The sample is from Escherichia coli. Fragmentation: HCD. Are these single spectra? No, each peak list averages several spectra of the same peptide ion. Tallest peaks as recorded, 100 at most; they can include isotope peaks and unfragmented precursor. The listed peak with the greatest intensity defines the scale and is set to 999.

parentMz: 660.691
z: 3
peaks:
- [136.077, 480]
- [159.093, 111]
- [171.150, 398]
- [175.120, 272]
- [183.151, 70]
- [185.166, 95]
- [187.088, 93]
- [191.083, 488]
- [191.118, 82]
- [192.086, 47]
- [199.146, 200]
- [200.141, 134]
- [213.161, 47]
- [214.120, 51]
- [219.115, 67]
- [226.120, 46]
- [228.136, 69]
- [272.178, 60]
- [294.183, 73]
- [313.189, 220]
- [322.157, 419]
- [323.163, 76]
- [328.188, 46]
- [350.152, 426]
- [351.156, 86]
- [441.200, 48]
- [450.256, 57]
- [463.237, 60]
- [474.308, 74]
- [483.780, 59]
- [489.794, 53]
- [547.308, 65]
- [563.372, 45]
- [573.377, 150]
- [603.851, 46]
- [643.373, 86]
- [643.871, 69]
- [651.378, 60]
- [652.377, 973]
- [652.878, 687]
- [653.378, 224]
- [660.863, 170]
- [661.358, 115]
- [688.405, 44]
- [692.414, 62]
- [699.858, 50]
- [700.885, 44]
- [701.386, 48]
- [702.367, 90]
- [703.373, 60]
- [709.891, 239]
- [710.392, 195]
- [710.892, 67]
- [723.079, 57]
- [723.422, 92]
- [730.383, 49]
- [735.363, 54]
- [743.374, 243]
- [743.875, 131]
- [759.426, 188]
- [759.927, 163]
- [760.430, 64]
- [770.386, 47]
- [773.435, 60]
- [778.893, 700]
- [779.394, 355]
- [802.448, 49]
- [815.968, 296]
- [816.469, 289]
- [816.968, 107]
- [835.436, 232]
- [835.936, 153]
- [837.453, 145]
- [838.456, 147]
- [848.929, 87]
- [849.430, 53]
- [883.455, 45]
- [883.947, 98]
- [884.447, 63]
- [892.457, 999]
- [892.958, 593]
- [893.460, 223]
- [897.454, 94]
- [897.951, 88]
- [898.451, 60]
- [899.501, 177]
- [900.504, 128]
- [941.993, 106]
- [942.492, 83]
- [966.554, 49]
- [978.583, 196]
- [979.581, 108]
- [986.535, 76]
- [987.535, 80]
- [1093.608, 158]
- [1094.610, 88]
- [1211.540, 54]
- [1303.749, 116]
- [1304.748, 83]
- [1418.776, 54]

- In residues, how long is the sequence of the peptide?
  Residue count: 16.

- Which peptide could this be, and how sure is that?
  YWLVDPLDGTKEFIKR
Confidence: very strong

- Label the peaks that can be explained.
  175.120: y1
563.372: y4
692.414: y5
978.583: y8
489.794: y8^2
1093.608: y9
547.308: y9^2
603.851: y10^2
1303.749: y11
652.377: y11^2
1418.776: y12
709.891: y12^2
759.426: y13^2
815.968: y14^2
350.152: b2
463.237: b3
200.141: y3-NH3^2
643.373: y11-H2O^2
700.885: y12-H2O^2
322.157: a2
328.188: internal LVD
441.200: internal DPLD
136.077: immonium Y
159.093: immonium W
323.163: a2+i
351.156: b2+i
643.871: y11-H2O^2+i
652.878: y11^2+i
653.378: y11^2+2i
701.386: y12-H2O^2+i
710.392: y12^2+i
710.892: y12^2+2i
759.927: y13^2+i
760.430: y13^2+2i
816.469: y14^2+i
816.968: y14^2+2i
979.581: y8+i
1094.610: y9+i
1304.748: y11+i

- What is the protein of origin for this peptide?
  3'(2'),5'-bisphosphate nucleotidase CysQ (cysQ, P22255), residues 79 to 94.

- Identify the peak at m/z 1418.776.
  m/z 1418.776 is labelled y12, which refers to the last 12 residues (DPLDGTKEFIKR), charge 1+.

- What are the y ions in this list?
  y1, y4, y5, y8, y9, y10, y11, y12, y13 and y14.